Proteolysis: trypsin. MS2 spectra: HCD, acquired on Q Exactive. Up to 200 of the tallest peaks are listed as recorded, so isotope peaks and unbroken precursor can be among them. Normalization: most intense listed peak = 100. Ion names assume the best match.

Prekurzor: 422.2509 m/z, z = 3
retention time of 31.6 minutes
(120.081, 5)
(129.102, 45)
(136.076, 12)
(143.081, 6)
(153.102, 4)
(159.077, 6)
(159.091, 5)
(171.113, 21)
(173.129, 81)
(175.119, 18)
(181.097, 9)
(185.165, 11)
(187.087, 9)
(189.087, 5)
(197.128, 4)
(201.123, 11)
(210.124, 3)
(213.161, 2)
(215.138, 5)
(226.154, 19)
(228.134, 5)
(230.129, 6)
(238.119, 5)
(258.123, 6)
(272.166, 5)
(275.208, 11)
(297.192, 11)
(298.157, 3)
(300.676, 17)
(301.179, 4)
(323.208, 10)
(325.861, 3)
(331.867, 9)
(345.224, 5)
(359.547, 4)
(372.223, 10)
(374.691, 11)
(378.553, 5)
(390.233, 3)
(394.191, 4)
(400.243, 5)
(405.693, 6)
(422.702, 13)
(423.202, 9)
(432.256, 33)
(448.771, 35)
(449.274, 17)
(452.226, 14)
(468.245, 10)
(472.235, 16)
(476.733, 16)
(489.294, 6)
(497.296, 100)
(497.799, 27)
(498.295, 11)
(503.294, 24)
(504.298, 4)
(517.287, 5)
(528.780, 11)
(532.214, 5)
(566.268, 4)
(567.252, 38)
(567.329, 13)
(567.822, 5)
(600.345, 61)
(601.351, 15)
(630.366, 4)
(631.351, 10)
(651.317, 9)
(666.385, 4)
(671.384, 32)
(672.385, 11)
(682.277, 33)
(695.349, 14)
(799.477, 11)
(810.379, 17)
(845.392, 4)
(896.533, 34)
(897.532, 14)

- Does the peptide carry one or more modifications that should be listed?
  Negative.

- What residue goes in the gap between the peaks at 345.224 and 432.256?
  Spacing 87.032 -> serine (S), residue mass 87.032.

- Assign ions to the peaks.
    175.119 y(1)
  345.224 y(3)
  432.256 y(4)
  503.294 y(5)
  600.345 y(6)
  300.676 y(6)++
  671.384 y(7)
  799.477 y(8)
  400.243 y(8)++
  896.533 y(9)
  448.771 y(9)++
  497.296 y(10)++
  331.867 y(10)+++
  171.113 b(2)
  567.329 y(12)-H2O++
  567.822 y(12)-NH3++
  153.102 b(2)-H2O
  159.077 internal GT
  226.154 internal PK
  297.192 internal PKA
  323.208 internal PPK
  301.179 y(6)++ isotope
  449.274 y(9)++ isotope
  497.799 y(10)++ isotope
  504.298 y(5) isotope
  601.351 y(6) isotope
  672.385 y(7) isotope
  897.532 y(9) isotope

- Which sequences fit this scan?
  LGTPPKAPASGLR
Confidence: near certain, 99%
Alternatives: none